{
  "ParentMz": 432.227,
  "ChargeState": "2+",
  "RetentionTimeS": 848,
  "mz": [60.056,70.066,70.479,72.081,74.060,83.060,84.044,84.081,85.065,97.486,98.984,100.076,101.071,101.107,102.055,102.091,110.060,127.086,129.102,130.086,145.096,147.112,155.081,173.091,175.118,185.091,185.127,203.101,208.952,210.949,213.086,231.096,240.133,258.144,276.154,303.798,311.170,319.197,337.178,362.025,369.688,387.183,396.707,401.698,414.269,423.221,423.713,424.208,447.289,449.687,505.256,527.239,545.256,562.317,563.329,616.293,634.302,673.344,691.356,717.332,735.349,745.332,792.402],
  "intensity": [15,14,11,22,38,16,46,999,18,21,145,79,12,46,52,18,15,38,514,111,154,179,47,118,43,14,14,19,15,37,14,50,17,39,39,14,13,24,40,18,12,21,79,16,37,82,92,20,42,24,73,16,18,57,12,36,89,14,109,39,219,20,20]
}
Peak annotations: y1 at 147.11, y3 at 319.20, y4 at 447.29, y5 at 562.32, y6 at 691.36, y7 at 792.40, y7^2 at 396.71, b2 at 173.09, b5 at 545.26, b6 at 616.29, b7 at 717.33, y1-18 at 129.10, y1-17 at 130.09, y6-18 at 673.34, y6-18^2 at 337.18, b2-18 at 155.08, b5-18 at 527.24, a2 at 145.10, parent-18^2 at 423.22, parent-17^2 at 423.71, imm(T) at 74.06, imm(E-18) at 84.04, imm(K-17) at 84.08, imm(K) at 101.11, imm(E) at 102.06
Putative peptide: ATEDKATK
Confidence: 0.99
PTMs: none
Calculated mass: 862.4396 Da
Matched intensity: 69%
Cleavages seen: 7 of 7
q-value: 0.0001
From protein: Neurofilament heavy polypeptide (NEFH, A0A5F7ZGF5)
Residues: 1008-1015
Protein's organism: Macaca mulatta

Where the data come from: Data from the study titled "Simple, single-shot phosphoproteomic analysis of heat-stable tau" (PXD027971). Species listed for the study: Macaca mulatta and Rattus norvegicus. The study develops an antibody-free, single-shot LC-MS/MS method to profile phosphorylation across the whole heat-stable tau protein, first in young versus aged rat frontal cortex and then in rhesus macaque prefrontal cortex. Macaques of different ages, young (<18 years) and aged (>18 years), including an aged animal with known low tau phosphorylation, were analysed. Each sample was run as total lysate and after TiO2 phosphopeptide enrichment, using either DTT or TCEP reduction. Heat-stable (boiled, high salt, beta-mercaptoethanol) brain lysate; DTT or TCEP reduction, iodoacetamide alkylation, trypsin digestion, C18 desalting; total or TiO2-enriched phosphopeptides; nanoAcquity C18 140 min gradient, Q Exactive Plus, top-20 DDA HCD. Recorded for this sample: material: dorsolateral prefrontal cortex; time: 28.6 years of age; age group: aged; extract: heat-stable fraction, total lysate (unenriched). The protein sample was treated with trypsin for digestion.